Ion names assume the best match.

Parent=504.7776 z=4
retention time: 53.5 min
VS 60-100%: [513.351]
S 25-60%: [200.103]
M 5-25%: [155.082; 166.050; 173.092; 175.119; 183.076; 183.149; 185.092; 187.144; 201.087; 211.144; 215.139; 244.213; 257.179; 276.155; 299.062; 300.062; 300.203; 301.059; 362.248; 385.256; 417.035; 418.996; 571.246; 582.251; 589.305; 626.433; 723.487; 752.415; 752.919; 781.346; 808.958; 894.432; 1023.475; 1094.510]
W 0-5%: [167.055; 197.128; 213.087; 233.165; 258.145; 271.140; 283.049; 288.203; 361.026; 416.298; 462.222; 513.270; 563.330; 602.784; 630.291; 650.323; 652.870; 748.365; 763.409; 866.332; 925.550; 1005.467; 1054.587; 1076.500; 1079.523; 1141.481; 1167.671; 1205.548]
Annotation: 416.298 (y3), 513.351 (y4), 257.179 (y4(2+)), 626.433 (y5), 723.487 (y6), 362.248 (y6(2+)), 925.550 (y8), 1054.587 (y9), 1167.671 (y10), 652.870 (y11(2+)), 752.415 (y13(2+)), 808.958 (y14(2+)), 200.103 (b2), 271.140 (b3), 513.270 (b5), 183.076 (b2-NH3), 173.092 (int(AE-CO)), 183.149 (int(PL-CO)), 185.092 (int(DP-CO)), 201.087 (int(AE)), 211.144 (int(PL)), 213.087 (int(DP)), 752.919 (y13(2+) iso1)
Peptide call: AQAELAQHIESDPLPLRK
Assignment confidence: very high, 99%
PTMs: none
Matched intensity: 54%
Bond coverage: 12 of 17
Protein's organism: Entamoeba histolytica
Order taken from the database: A1-Q2, A6-Q7, S11-D12, L16-K18

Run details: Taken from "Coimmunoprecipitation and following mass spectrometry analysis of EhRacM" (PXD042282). Species: Entamoeba histolytica HM-1:IMSS. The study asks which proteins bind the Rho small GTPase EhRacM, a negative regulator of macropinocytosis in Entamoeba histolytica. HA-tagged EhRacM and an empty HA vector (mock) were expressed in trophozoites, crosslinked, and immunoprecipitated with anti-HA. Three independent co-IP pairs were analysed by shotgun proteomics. Sample conditions: strain: HM-1:IMSS; material: trophozoites; genotype: HA-EhRacM overexpression; treatment: DSP crosslinking; medium: BIS medium; extract: anti-HA co-immunoprecipitation eluate. The peptides come from proteins digested with trypsin. Spectrometer: Orbitrap Fusion Lumos.